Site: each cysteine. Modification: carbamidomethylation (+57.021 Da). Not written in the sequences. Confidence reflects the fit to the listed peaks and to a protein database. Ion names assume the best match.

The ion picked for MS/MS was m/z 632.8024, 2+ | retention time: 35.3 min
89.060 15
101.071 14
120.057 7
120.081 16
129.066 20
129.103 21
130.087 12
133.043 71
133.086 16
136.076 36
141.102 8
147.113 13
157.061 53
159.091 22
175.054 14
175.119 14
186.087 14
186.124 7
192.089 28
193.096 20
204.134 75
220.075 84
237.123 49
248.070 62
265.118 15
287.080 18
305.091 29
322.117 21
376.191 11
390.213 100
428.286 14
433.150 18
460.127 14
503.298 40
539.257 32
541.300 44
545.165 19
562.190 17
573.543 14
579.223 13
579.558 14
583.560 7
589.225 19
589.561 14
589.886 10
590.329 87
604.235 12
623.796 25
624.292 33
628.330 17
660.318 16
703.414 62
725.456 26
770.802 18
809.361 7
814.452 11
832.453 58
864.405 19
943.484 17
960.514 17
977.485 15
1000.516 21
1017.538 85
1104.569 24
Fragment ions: none
Peptide: no confident match
Observed mass: 1263.590 Da

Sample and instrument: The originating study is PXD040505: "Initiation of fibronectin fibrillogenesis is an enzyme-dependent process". Sample from Homo sapiens. The protease used was trypsin. Acquired with HCD fragmentation.